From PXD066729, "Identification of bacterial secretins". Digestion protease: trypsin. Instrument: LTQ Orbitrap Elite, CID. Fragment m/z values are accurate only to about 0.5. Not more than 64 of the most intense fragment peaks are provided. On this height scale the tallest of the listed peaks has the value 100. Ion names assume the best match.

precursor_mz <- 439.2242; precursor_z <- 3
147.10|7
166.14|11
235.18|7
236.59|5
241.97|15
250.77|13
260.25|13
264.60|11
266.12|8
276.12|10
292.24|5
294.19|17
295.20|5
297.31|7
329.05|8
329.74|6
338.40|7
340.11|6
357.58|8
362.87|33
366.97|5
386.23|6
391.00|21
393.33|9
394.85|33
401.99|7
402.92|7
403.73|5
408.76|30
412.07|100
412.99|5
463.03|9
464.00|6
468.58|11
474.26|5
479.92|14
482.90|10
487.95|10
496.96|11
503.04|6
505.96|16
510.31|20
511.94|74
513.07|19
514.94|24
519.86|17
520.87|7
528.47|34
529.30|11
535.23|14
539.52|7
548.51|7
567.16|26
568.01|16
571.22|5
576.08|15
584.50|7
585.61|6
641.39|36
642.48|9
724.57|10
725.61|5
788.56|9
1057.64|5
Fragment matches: 147.10: y(1) +K, 260.25: y(2) +I, 584.50: y(6), 641.39: y(7) +G, 788.56: y(8) +M[Oxidation], 394.85: y(8)^2, 511.94: y(10)^2 +PH, 576.08: y(11)^2 +Q, 166.14: b(1) +[Formyl]-H, 294.19: b(2) +Q, 528.47: b(4) +PH, 264.60: b(4)^2, 338.40: b(5)^2 +M[Oxidation], 366.97: b(6)^2 +G, 276.12: b(2)-H2O, 510.31: b(4)-H2O, 393.33: b(7)-H2O^2, 519.86: b(10)-H2O^2, 266.12: a(2), 391.00: b(3) or b(11)^3, 529.30: b(4) iso1, 642.48: y(7) iso1
Peptide: [Formyl]-HQPHM[Oxidation]GAGPVIK
How sure: 0.90
Mods: formylation on the N-terminus and oxidation on M5; Chemical formula: C57H90N18O16S; Monoisotopic mass: 1314.6503 Da; Bond coverage: 7 of 11; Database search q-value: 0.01; Protein match: M18 family aminopeptidase (MXAN_2382, Q1D9S1); Location: 349-360; Order not shown by the fragments: P3-H4, A7-V10